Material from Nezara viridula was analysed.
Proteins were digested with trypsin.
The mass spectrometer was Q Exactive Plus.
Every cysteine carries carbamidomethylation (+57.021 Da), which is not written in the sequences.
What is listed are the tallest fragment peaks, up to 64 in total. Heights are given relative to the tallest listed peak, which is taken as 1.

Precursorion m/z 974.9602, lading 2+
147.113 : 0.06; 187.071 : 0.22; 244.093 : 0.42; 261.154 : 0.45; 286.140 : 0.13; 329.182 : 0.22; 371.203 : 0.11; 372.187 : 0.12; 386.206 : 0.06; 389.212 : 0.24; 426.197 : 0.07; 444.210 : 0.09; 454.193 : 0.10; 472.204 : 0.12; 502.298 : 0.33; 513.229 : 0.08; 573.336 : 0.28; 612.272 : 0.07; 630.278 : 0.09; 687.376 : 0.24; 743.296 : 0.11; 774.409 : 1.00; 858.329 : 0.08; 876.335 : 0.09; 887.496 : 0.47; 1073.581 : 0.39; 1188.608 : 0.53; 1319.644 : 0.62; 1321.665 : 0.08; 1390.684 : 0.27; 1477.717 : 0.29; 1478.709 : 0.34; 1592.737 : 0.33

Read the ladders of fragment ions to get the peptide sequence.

Precursor m/z 974.9602, charge 2+, neutral mass 1947.906 Da.

y ions: C-terminus first, starting mass water plus a proton (19.018):
y1 147.113: +128.095 = K
y2 261.154: +114.041 = N
y3 389.212: +128.058 = Q
y4 502.298: +113.086 = L/I
y5 573.336: +71.038 = A
y6 687.376: +114.040 = N
y7 774.409: +87.033 = S
y8 887.496: +113.087 = L/I
y9 1073.581: +186.085 = W
y10 1188.608: +115.027 = D
y11 1319.644: +131.036 = M
y12 1390.684: +71.040 = A
y13 1477.717: +87.033 = S
y14 1592.737: +115.020 = D
Step from the final y ion to the whole peptide (MH+): 356.18 = unidentified residues

From a start of one proton (1.007), the b ions read from the N-terminal end:
b? 187.071: +186.064 = a mass that would fit W, or A + D, or E + G
b? 244.093: +57.022 = G
b? 472.204: +228.111 = a mass that would fit D + L/I, or E + V, or M + P
b? 630.278: +158.074 = a mass that would fit A + S, or G + T
b? 876.335: +246.057 = a mass that would fit D + M

The complement of y 1592.737 lies 113.09 from b 244.093: L/I

That gives [186.064 Da]GLDSAMDWLSNALQNK; these steps do not settle the rest. L is written for L/I.

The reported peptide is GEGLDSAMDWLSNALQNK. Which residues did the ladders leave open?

Gap 186.064 -> GE (186.064)
Peptide mass: 1947.900 Da (calculated).

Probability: 99%
Peak assignments: 774.409 -> y7 | 1319.644 -> y11 | 1188.608 -> y10 | 887.496 -> y8 | 261.154 -> y2 | 244.093 -> b3 | 1073.581 -> y9 | 1478.709 -> y13 iso1 | 502.298 -> y4 | 1592.737 -> y14 | 1477.717 -> y13 | 573.336 -> y5 | 1390.684 -> y12 | 687.376 -> y6 | 389.212 -> y3 | 187.071 -> b2 | 286.140 -> internal-GLD | 472.204 -> b5 | 372.187 -> y3-17 | 743.296 -> b8-18 | 371.203 -> y3-18 | 454.193 -> b5-18 | 444.210 -> a5 | 630.278 -> b7 | 876.335 -> b9 | 858.329 -> b9-18 | 612.272 -> b7-18 | 386.206 -> internal-LSNA | 147.113 -> y1